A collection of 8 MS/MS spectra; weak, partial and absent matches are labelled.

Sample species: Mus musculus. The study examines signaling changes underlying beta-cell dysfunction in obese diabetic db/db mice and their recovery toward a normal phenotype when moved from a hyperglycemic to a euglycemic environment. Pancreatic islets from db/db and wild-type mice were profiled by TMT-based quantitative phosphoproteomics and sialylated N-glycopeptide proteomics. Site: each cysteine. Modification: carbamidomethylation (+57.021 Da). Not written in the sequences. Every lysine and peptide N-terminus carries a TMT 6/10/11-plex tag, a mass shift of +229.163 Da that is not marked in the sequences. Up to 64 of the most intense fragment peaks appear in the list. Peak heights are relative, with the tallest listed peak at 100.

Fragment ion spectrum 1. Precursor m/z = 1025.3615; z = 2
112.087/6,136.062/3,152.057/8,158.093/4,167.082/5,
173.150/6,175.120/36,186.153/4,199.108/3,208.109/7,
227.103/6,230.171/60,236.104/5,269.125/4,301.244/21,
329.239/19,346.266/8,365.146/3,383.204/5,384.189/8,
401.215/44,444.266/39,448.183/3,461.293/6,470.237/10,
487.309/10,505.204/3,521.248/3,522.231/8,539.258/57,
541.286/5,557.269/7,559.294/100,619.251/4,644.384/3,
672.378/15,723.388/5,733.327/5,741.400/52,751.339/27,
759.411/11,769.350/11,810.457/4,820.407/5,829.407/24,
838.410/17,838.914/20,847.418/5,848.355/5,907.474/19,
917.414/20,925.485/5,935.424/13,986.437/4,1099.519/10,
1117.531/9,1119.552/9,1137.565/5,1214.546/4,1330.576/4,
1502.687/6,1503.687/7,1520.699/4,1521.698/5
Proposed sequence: VDDLS(ph)PS(ph)PDS(ph)S(ph)PER (99%)
Explained peaks:
112.087/6 = immonium R-NH3,136.062/3 = none,152.057/8 = none,158.093/4 = y1-NH3,167.082/5 = none,
173.150/6 = none,175.120/36 = y1,186.153/4 = none,199.108/3 = int PE-CO,208.109/7 = none,
227.103/6 = int PE,230.171/60 = cleaved tag,236.104/5 = none,269.125/4 = none,301.244/21 = a1,
329.239/19 = b1,346.266/8 = none,365.146/3 = none,383.204/5 = y3-H2O,384.189/8 = y3-NH3,
401.215/44 = y3,444.266/39 = b2,448.183/3 = none,461.293/6 = none,470.237/10 = y4-H3PO4,
487.309/10 = none,505.204/3 = none,521.248/3 = none,522.231/8 = none,539.258/57 = none,
541.286/5 = b3-H2O,557.269/7 = none,559.294/100 = b3,619.251/4 = none,644.384/3 = a4,
672.378/15 = b4,723.388/5 = none,733.327/5 = none,741.400/52 = b5-H3PO4,751.339/27 = none,
759.411/11 = none,769.350/11 = none,810.457/4 = none,820.407/5 = none,829.407/24 = none,
838.410/17 = none,838.914/20 = none,847.418/5 = none,848.355/5 = none,907.474/19 = none,
917.414/20 = none,925.485/5 = none,935.424/13 = none,986.437/4 = none,1099.519/10 = none,
1117.531/9 = none,1119.552/9 = none,1137.565/5 = none,1214.546/4 = none,1330.576/4 = none,
1502.687/6 = none,1503.687/7 = none,1520.699/4 = none,1521.698/5 = none

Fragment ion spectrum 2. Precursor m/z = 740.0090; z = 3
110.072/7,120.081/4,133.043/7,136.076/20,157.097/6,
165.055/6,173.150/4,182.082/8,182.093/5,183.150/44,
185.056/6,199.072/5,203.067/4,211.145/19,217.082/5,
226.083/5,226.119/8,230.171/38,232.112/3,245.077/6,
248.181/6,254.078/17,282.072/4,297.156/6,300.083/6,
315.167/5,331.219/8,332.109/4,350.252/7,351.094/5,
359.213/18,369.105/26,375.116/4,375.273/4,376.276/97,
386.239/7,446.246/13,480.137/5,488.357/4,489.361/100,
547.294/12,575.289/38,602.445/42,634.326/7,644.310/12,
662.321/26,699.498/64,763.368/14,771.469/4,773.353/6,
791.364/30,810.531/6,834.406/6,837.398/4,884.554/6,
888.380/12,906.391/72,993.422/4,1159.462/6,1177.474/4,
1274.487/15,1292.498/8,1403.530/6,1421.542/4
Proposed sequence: ESESEDSS(ph)DDEPLIK (95%); ESESEDS(ph)SDDEPLIK (5%)
Positional isomers that this scan does not fully resolve.
Explained peaks under the best match:
110.072/7 = none,120.081/4 = none,133.043/7 = none,136.076/20 = none,157.097/6 = none,
165.055/6 = none,173.150/4 = none,182.082/8 = none,182.093/5 = none,183.150/44 = int PL-CO,
185.056/6 = int DS-H2O,199.072/5 = int SE-H2O,203.067/4 = int DS,211.145/19 = int PL,217.082/5 = int SE,
226.083/5 = none,226.119/8 = none,230.171/38 = cleaved tag,232.112/3 = none,245.077/6 = int ED,
248.181/6 = none,254.078/17 = none,282.072/4 = none,297.156/6 = none,300.083/6 = none,
315.167/5 = none,331.219/8 = a1,332.109/4 = int SED,350.252/7 = y4++,351.094/5 = none,
359.213/18 = b1,369.105/26 = none,375.116/4 = none,375.273/4 = none,376.276/97 = y1,
386.239/7 = none,446.246/13 = b2,480.137/5 = none,488.357/4 = none,489.361/100 = y2,
547.294/12 = a3,575.289/38 = b3,602.445/42 = y3,634.326/7 = a4,644.310/12 = b4-H2O,
662.321/26 = b4,699.498/64 = y4,763.368/14 = a5,771.469/4 = none,773.353/6 = b5-H2O,
791.364/30 = b5,810.531/6 = y5-H2O,834.406/6 = none,837.398/4 = none,884.554/6 = none,
888.380/12 = b6-H2O,906.391/72 = b6,993.422/4 = b7,1159.462/6 = none,1177.474/4 = b9-H3PO4,
1274.487/15 = none,1292.498/8 = b10-H3PO4,1403.530/6 = none,1421.542/4 = b11-H3PO4

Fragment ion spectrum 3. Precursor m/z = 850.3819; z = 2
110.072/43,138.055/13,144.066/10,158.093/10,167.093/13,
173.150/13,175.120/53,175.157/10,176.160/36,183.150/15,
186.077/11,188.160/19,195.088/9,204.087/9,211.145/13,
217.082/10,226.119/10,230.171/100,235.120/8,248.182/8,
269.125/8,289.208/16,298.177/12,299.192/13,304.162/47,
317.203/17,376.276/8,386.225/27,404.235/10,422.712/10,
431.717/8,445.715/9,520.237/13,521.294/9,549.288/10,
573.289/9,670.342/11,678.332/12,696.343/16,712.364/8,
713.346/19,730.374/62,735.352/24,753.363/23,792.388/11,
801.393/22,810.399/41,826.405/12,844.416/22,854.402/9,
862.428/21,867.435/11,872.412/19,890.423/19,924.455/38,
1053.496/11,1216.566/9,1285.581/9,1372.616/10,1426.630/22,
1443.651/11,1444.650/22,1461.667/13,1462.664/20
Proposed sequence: SS(ph)YEGHPLSEER (95%)
Explained peaks:
110.072/43 = immonium H,138.055/13 = none,144.066/10 = none,158.093/10 = y1-NH3,167.093/13 = int GH-CO,
173.150/13 = none,175.120/53 = y1,175.157/10 = none,176.160/36 = none,183.150/15 = int PL-CO,
186.077/11 = none,188.160/19 = none,195.088/9 = int GH,204.087/9 = none,211.145/13 = int PL,
217.082/10 = int SE,226.119/10 = none,230.171/100 = cleaved tag,235.120/8 = int HP,248.182/8 = none,
269.125/8 = none,289.208/16 = a1,298.177/12 = int PLS,299.192/13 = none,304.162/47 = y2,
317.203/17 = b1,376.276/8 = none,386.225/27 = b2-H3PO4,404.235/10 = none,422.712/10 = none,
431.717/8 = none,445.715/9 = none,520.237/13 = y4,521.294/9 = none,549.288/10 = b3-H3PO4,
573.289/9 = none,670.342/11 = none,678.332/12 = b4-H3PO4,696.343/16 = none,712.364/8 = y6-H2O,
713.346/19 = y6-NH3,730.374/62 = y6,735.352/24 = b5-H3PO4,753.363/23 = none,792.388/11 = none,
801.393/22 = parent-H3PO4++,810.399/41 = none,826.405/12 = none,844.416/22 = none,854.402/9 = none,
862.428/21 = none,867.435/11 = y7,872.412/19 = b6-H3PO4,890.423/19 = none,924.455/38 = y8,
1053.496/11 = y9,1216.566/9 = y10,1285.581/9 = y11-H3PO4,1372.616/10 = none,1426.630/22 = none,
1443.651/11 = none,1444.650/22 = none,1461.667/13 = none,1462.664/20 = none

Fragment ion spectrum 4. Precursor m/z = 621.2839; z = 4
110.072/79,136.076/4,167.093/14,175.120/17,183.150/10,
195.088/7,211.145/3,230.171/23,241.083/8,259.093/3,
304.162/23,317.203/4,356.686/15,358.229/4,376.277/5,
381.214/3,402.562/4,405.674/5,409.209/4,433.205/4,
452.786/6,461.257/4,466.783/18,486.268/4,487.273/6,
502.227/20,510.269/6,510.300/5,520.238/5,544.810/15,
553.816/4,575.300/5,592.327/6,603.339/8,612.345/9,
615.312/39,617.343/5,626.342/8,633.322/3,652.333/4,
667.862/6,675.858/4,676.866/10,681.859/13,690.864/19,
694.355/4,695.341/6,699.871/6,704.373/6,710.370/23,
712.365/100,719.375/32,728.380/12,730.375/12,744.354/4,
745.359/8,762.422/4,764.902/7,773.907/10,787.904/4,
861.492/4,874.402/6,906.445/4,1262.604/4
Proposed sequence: SGSNKSS(ph)YEGHPLS(ph)EER (85%); SGSNKS(ph)SYEGHPLS(ph)EER (10%)
Positional isomers that this scan does not fully resolve.
Explained peaks under the best match:
110.072/79 = immonium H,136.076/4 = immonium Y,167.093/14 = int GH-CO,175.120/17 = y1,183.150/10 = int PL-CO,
195.088/7 = int GH,211.145/3 = int PL,230.171/23 = cleaved tag,241.083/8 = int EE-H2O,259.093/3 = int EE,
304.162/23 = y2,317.203/4 = b1,356.686/15 = y6-H3PO4++,358.229/4 = none,376.277/5 = none,
381.214/3 = none,402.562/4 = none,405.674/5 = y6++,409.209/4 = none,433.205/4 = y3,
452.786/6 = none,461.257/4 = b3,466.783/18 = b5++,486.268/4 = none,487.273/6 = none,
502.227/20 = y4-H3PO4,510.269/6 = none,510.300/5 = b6++,520.238/5 = none,544.810/15 = b7-H3PO4++,
553.816/4 = none,575.300/5 = b4,592.327/6 = none,603.339/8 = none,612.345/9 = none,
615.312/39 = y5-H3PO4,617.343/5 = none,626.342/8 = b8-H3PO4++,633.322/3 = none,652.333/4 = none,
667.862/6 = none,675.858/4 = none,676.866/10 = none,681.859/13 = none,690.864/19 = b9-H3PO4++,
694.355/4 = none,695.341/6 = none,699.871/6 = none,704.373/6 = none,710.370/23 = none,
712.365/100 = y6-H3PO4,719.375/32 = b10-H3PO4++,728.380/12 = none,730.375/12 = none,744.354/4 = none,
745.359/8 = none,762.422/4 = none,764.902/7 = none,773.907/10 = none,787.904/4 = b11-H3PO4++,
861.492/4 = none,874.402/6 = none,906.445/4 = y8-H3PO4,1262.604/4 = none

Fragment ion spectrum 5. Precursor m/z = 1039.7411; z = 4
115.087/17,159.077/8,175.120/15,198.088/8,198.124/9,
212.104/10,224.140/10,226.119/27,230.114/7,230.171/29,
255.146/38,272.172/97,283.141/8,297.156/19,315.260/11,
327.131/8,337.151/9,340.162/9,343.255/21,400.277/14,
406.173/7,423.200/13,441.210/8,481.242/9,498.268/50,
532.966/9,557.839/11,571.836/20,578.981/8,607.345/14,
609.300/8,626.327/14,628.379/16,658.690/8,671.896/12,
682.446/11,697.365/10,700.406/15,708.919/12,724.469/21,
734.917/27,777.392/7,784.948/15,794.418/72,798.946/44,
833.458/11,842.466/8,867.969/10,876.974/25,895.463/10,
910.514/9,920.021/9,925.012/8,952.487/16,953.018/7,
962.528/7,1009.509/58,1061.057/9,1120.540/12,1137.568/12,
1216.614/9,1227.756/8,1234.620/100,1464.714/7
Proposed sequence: LGPARPPSHLSGS(ph)QSSLGS(ph)EAGTGATEPQGGTPAQPEPR (35%); LGPARPPSHLSGS(ph)QSS(ph)LGSEAGTGATEPQGGTPAQPEPR (20%); LGPARPPSHLSGS(ph)QSSLGSEAGT(ph)GATEPQGGTPAQPEPR (20%)
Positional isomers that this scan does not fully resolve.
Explained peaks under the best match:
115.087/17 = none,159.077/8 = int GT,175.120/15 = y1,198.088/8 = none,198.124/9 = int PQ-CO,
212.104/10 = int AGT-H2O,224.140/10 = none,226.119/27 = int PQ,230.114/7 = int AGT,230.171/29 = cleaved tag,
255.146/38 = y2-NH3,272.172/97 = y2,283.141/8 = int PQG,297.156/19 = int PAQ,315.260/11 = a1,
327.131/8 = none,337.151/9 = none,340.162/9 = int PQGG,343.255/21 = b1,400.277/14 = b2,
406.173/7 = none,423.200/13 = none,441.210/8 = int PQGGT,481.242/9 = y4-NH3,498.268/50 = y4,
532.966/9 = none,557.839/11 = none,571.836/20 = b9++,578.981/8 = none,607.345/14 = none,
609.300/8 = y5-NH3,626.327/14 = y5,628.379/16 = b10++,658.690/8 = none,671.896/12 = b11++,
682.446/11 = none,697.365/10 = y6,700.406/15 = b12++,708.919/12 = none,724.469/21 = b5,
734.917/27 = b13-H3PO4++,777.392/7 = y7-NH3,784.948/15 = none,794.418/72 = y7,798.946/44 = b14-H3PO4++,
833.458/11 = none,842.466/8 = b15-H3PO4++,867.969/10 = none,876.974/25 = none,895.463/10 = y8,
910.514/9 = none,920.021/9 = none,925.012/8 = none,952.487/16 = y9,953.018/7 = none,
962.528/7 = none,1009.509/58 = y10,1061.057/9 = none,1120.540/12 = y11-NH3,1137.568/12 = y11,
1216.614/9 = y12-H2O,1227.756/8 = none,1234.620/100 = y12,1464.714/7 = y14

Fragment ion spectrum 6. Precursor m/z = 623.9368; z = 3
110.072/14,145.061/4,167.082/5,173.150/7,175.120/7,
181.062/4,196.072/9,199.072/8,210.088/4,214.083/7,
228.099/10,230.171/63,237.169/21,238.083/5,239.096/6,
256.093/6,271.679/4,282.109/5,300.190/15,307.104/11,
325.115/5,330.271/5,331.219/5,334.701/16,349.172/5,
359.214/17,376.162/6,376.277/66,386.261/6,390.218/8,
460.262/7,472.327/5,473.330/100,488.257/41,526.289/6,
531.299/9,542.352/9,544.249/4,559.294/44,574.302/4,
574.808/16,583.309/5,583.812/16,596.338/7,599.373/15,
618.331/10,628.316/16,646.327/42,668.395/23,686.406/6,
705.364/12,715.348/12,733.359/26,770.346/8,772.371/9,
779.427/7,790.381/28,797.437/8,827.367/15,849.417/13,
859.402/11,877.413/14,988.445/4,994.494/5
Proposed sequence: EEASSGSES(ph)GS(ph)PK (60%); EEASSGS(ph)ESGS(ph)PK (35%)
Positional isomers that this scan does not fully resolve.
Explained peaks under the best match:
110.072/14 = none,145.061/4 = int SG,167.082/5 = none,173.150/7 = none,175.120/7 = none,
181.062/4 = none,196.072/9 = none,199.072/8 = none,210.088/4 = none,214.083/7 = none,
228.099/10 = none,230.171/63 = cleaved tag,237.169/21 = y2++,238.083/5 = none,239.096/6 = none,
256.093/6 = none,271.679/4 = y3-H3PO4++,282.109/5 = none,300.190/15 = y4-H3PO4++,307.104/11 = none,
325.115/5 = none,330.271/5 = none,331.219/5 = a1,334.701/16 = none,349.172/5 = none,
359.214/17 = b1,376.162/6 = none,376.277/66 = y1,386.261/6 = none,390.218/8 = none,
460.262/7 = a2,472.327/5 = none,473.330/100 = y2,488.257/41 = b2,526.289/6 = none,
531.299/9 = a3,542.352/9 = y3-H3PO4,544.249/4 = none,559.294/44 = b3,574.302/4 = none,
574.808/16 = none,583.309/5 = none,583.812/16 = none,596.338/7 = none,599.373/15 = y4-H3PO4,
618.331/10 = a4,628.316/16 = b4-H2O,646.327/42 = b4,668.395/23 = none,686.406/6 = none,
705.364/12 = a5,715.348/12 = b5-H2O,733.359/26 = b5,770.346/8 = none,772.371/9 = b6-H2O,
779.427/7 = none,790.381/28 = b6,797.437/8 = none,827.367/15 = none,849.417/13 = a7,
859.402/11 = b7-H2O,877.413/14 = b7,988.445/4 = b8-H2O,994.494/5 = none

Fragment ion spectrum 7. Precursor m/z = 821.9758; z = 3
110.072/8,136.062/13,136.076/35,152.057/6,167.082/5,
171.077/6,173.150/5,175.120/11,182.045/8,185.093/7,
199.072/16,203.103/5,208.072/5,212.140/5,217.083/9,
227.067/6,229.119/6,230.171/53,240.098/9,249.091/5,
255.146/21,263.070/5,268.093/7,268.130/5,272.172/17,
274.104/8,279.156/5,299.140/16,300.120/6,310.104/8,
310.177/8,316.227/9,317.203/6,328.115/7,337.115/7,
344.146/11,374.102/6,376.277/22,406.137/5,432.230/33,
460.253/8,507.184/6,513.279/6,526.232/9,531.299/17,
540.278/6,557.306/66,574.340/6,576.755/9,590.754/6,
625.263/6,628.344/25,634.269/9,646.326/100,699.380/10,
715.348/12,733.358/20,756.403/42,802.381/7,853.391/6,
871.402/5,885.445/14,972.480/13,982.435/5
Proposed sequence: SDVDSS(ph)S(ph)ES(ph)ESEGAAPSTPR (90%)
Explained peaks:
110.072/8 = none,136.062/13 = none,136.076/35 = none,152.057/6 = none,167.082/5 = int PS-H2O,
171.077/6 = none,173.150/5 = none,175.120/11 = y1,182.045/8 = none,185.093/7 = int PS,
199.072/16 = int ES-H2O,203.103/5 = none,208.072/5 = none,212.140/5 = none,217.083/9 = int ES,
227.067/6 = none,229.119/6 = none,230.171/53 = cleaved tag,240.098/9 = none,249.091/5 = none,
255.146/21 = y2-NH3,263.070/5 = none,268.093/7 = none,268.130/5 = none,272.172/17 = y2,
274.104/8 = int SEG,279.156/5 = y5++,299.140/16 = none,300.120/6 = none,310.104/8 = none,
310.177/8 = none,316.227/9 = none,317.203/6 = b1,328.115/7 = none,337.115/7 = none,
344.146/11 = none,374.102/6 = none,376.277/22 = none,406.137/5 = none,432.230/33 = b2,
460.253/8 = y4,507.184/6 = none,513.279/6 = none,526.232/9 = none,531.299/17 = b3,
540.278/6 = y5-NH3,557.306/66 = y5,574.340/6 = none,576.755/9 = none,590.754/6 = none,
625.263/6 = none,628.344/25 = y6,634.269/9 = none,646.326/100 = b4,699.380/10 = y7,
715.348/12 = b5-H2O,733.358/20 = b5,756.403/42 = y8,802.381/7 = b6-H3PO4,853.391/6 = none,
871.402/5 = none,885.445/14 = y9,972.480/13 = y10,982.435/5 = none

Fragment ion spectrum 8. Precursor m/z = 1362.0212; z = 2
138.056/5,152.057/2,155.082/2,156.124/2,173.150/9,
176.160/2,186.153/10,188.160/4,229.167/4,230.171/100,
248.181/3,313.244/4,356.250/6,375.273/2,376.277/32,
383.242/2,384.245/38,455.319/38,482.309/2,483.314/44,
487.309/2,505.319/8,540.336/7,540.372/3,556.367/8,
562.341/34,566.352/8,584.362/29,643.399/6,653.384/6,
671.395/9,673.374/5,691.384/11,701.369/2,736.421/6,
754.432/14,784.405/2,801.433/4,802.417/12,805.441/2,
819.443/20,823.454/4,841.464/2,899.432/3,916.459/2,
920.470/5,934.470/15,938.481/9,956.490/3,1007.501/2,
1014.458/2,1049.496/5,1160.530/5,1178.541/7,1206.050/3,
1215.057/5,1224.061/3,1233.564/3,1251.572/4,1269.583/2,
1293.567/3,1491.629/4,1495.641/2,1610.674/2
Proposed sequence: PGVTST(ph)S(ph)DS(ph)EDEDDQEGEK (85%); PGVTS(ph)TS(ph)DS(ph)EDEDDQEGEK (10%)
Positional isomers that this scan does not fully resolve.
Explained peaks under the best match:
138.056/5 = none,152.057/2 = none,155.082/2 = none,156.124/2 = none,173.150/9 = none,
176.160/2 = none,186.153/10 = none,188.160/4 = none,229.167/4 = none,230.171/100 = cleaved tag,
248.181/3 = none,313.244/4 = none,356.250/6 = a2,375.273/2 = none,376.277/32 = y1,
383.242/2 = none,384.245/38 = b2,455.319/38 = a3,482.309/2 = none,483.314/44 = b3,
487.309/2 = y2-H2O,505.319/8 = y2,540.336/7 = none,540.372/3 = none,556.367/8 = a4,
562.341/34 = y3,566.352/8 = b4-H2O,584.362/29 = b4,643.399/6 = a5,653.384/6 = b5-H2O,
671.395/9 = b5,673.374/5 = y4-H2O,691.384/11 = y4,701.369/2 = none,736.421/6 = none,
754.432/14 = b6-H3PO4,784.405/2 = none,801.433/4 = y5-H2O,802.417/12 = y5-NH3,805.441/2 = none,
819.443/20 = y5,823.454/4 = none,841.464/2 = none,899.432/3 = none,916.459/2 = y6-H2O,
920.470/5 = none,934.470/15 = y6,938.481/9 = none,956.490/3 = none,1007.501/2 = none,
1014.458/2 = none,1049.496/5 = y7,1160.530/5 = y8-H2O,1178.541/7 = y8,1206.050/3 = none,
1215.057/5 = none,1224.061/3 = none,1233.564/3 = none,1251.572/4 = none,1269.583/2 = none,
1293.567/3 = y9,1491.629/4 = y11-H3PO4,1495.641/2 = none,1610.674/2 = none